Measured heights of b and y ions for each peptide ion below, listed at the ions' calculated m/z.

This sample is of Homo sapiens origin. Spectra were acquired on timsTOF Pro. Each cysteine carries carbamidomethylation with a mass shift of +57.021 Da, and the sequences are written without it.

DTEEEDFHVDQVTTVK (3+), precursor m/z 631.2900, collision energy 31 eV
    448.277 = 19.9 (y4)
    587.317 = 56.5 (y10++)
    644.830 = 60.2 (y11++)
    675.404 = 57.6 (y6)
    773.873 = 91.6 (y13++)
    790.430 = 40.8 (y7)
    838.394 = 100.0 (y14++)
    873.379 = 60.2 (b15++)
    889.499 = 26.2 (y8)
    1102.432 = 46.1 (b9)

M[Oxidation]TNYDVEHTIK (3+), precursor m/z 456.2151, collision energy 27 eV
    260.197 = 52.3 (y2)
    361.245 = 79.9 (y3)
    363.711 = 69.8 (y6++)
    498.303 = 61.8 (y4)
    502.756 = 100.0 (y8++)
    610.301 = 83.9 (y10++)
    627.346 = 30.9 (y5)
    726.414 = 99.3 (y6)
    841.441 = 78.5 (y7)
    1004.505 = 59.1 (y8)

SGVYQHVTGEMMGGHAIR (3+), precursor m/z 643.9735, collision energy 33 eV
    244.129 = 9.5 (b3)
    248.653 = 6.7 (y4++)
    277.164 = 11.4 (y5++)
    288.203 = 6.8 (y2)
    305.675 = 7.4 (y6++)
    336.659 = 5.6 (b6++)
    359.240 = 3.0 (y3)
    371.195 = 9.0 (y7++)
    386.193 = 4.6 (b7++)
    407.193 = 7.4 (b4)
    436.715 = 4.8 (y8++)
    436.717 = 12.8 (b8++)
    465.227 = 6.2 (b9++)
    496.299 = 2.1 (y4)
    501.236 = 0.5 (y9++)
    529.747 = 6.0 (y10++)
    529.749 = 16.0 (b10++)
    535.251 = 13.0 (b5)
    553.320 = 8.8 (y5)
    580.271 = 6.8 (y11++)
    595.269 = 3.5 (b11++)
    610.342 = 100.0 (y6)
    629.805 = 6.7 (y12++)
    672.310 = 7.5 (b6)
    698.335 = 27.1 (y13++)
    741.382 = 79.8 (y7)
    762.364 = 7.8 (y14++)
    771.378 = 9.2 (b7)
    786.340 = 5.3 (b15++)
    821.859 = 4.8 (b16++)
    843.896 = 7.9 (y15++)
    872.423 = 28.3 (y8)
    872.426 = 22.5 (b8)
    878.401 = 2.7 (b17++)
    893.430 = 2.8 (y16++)
    921.941 = 3.1 (y17++)
    929.448 = 7.2 (b9)
    1001.466 = 7.3 (y9)
    1058.487 = 41.5 (y10)
    1058.490 = 36.6 (b10)
    1159.535 = 11.3 (y11)
    1189.531 = 8.1 (b11)
    1258.603 = 4.5 (y12)
    1320.571 = 3.7 (b12)
    1377.593 = 0.6 (b13)
    1395.662 = 1.2 (y13)
    1434.614 = 2.3 (b14)

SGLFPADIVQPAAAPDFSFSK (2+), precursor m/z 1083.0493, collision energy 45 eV
    405.213 = 93.9 (b4)
    573.303 = 55.6 (b6)
    615.314 = 59.6 (y5)
    688.330 = 92.9 (b7)
    730.341 = 83.8 (y6)
    801.414 = 86.9 (b8)
    827.393 = 37.4 (y7)
    898.430 = 37.4 (y8)
    900.483 = 100.0 (b9)
    1028.541 = 61.6 (b10)
    1040.505 = 72.7 (y10)
    1137.557 = 68.7 (y11)
    1196.631 = 68.7 (b12)
    1265.616 = 25.2 (y12)
    1267.668 = 75.8 (b13)
    1364.684 = 68.7 (y13)

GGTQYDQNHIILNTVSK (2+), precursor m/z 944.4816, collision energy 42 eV
    434.261 = 85.4 (y4)
    548.304 = 73.5 (y5)
    661.388 = 100.0 (y6)
    774.472 = 64.1 (y7)
    887.556 = 54.7 (y8)
    1001.407 = 43.6 (b9)
    1024.615 = 38.5 (y9)
    1114.491 = 56.4 (b10)
    1227.575 = 59.8 (b11)
    1266.716 = 47.0 (y11)
    1340.659 = 64.1 (b12)
    1381.743 = 62.4 (y12)
    1544.807 = 70.1 (y13)

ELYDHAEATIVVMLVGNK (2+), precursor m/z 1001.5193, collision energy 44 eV
    318.177 = 97.4 (y3)
    417.246 = 63.2 (y4)
    530.330 = 68.4 (y5)
    658.283 = 18.8 (b5)
    661.370 = 100.0 (y6)
    729.320 = 57.3 (b6)
    859.507 = 77.8 (y8)
    929.400 = 64.1 (b8)
    972.591 = 59.8 (y9)
    1073.639 = 17.1 (y10)
    1143.532 = 47.0 (b10)
    1144.676 = 63.2 (y11)
    1273.718 = 96.6 (y12)

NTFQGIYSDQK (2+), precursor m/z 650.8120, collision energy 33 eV
    275.171 = 28.9 (y2)
    363.166 = 62.9 (b3)
    390.198 = 88.8 (y3)
    477.230 = 100.0 (y4)
    491.225 = 27.9 (b4)
    640.294 = 80.7 (y5)
    753.378 = 24.4 (y6)
    810.399 = 58.4 (y7)
    824.394 = 26.4 (b7)
    938.458 = 28.9 (y8)

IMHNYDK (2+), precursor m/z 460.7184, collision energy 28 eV
    382.191 = 51.1 (b3)
    425.203 = 50.0 (y3)
    539.246 = 47.9 (y4)
    676.305 = 100.0 (y5)
    807.345 = 22.3 (y6)

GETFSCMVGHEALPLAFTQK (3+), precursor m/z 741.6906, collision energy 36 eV
    376.219 = 6.5 (y3)
    402.734 = 100.0 (y7++)
    523.287 = 52.6 (y4)
    594.325 = 91.6 (y5)
    653.763 = 73.4 (b12++)
    707.409 = 48.7 (y6)
    804.461 = 5.8 (y7)
    815.374 = 33.8 (b15++)
    851.426 = 33.8 (y15++)
    917.545 = 71.4 (y8)
    968.476 = 39.6 (y17++)
    969.380 = 67.5 (b9)
    988.583 = 39.0 (y9)
    1019.000 = 66.9 (y18++)
    1311.706 = 23.4 (y12)

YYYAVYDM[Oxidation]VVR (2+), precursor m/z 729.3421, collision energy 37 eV
    327.134 = 45.3 (b2)
    490.197 = 100.0 (b3)
    561.234 = 62.6 (b4)
    635.318 = 6.5 (y5)
    660.303 = 68.4 (b5)
    798.381 = 60.4 (y6)
    897.450 = 22.3 (y7)
    968.487 = 38.8 (y8)
    1131.550 = 18.7 (y9)

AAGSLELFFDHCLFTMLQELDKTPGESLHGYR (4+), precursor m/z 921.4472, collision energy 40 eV
    287.135 = 100.0 (b4)
    400.219 = 89.6 (b5)
    508.251 = 58.2 (y9++)
    532.263 = 55.6 (y4)
    642.346 = 54.2 (b7)
    645.347 = 34.6 (y5)
    680.336 = 63.4 (y12++)
    732.379 = 56.9 (y6)
    789.414 = 47.1 (b8)
    801.400 = 46.4 (y14++)
    865.429 = 62.7 (y15++)
    920.923 = 62.7 (b16++)
    921.971 = 80.4 (y16++)
    987.491 = 5.9 (y17++)
    1015.496 = 54.9 (y9)
    1168.091 = 61.4 (y20++)
    1220.072 = 43.1 (b21++)
    1359.665 = 37.3 (y12)
    1447.684 = 53.6 (y24++)
    1472.749 = 11.8 (y13)
    1608.752 = 45.1 (b14)

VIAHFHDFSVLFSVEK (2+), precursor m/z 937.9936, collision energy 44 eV
    421.256 = 75.4 (b4)
    462.256 = 69.5 (y4)
    568.324 = 49.1 (b5)
    609.324 = 92.4 (y5)
    705.383 = 79.6 (b6)
    722.408 = 100.0 (y6)
    821.477 = 79.6 (y7)
    908.509 = 46.6 (y8)
    1054.510 = 55.1 (b9)
    1055.577 = 67.8 (y9)
    1153.579 = 33.9 (b10)
    1170.604 = 50.0 (y10)
    1307.663 = 72.0 (y11)
    1413.731 = 55.1 (b12)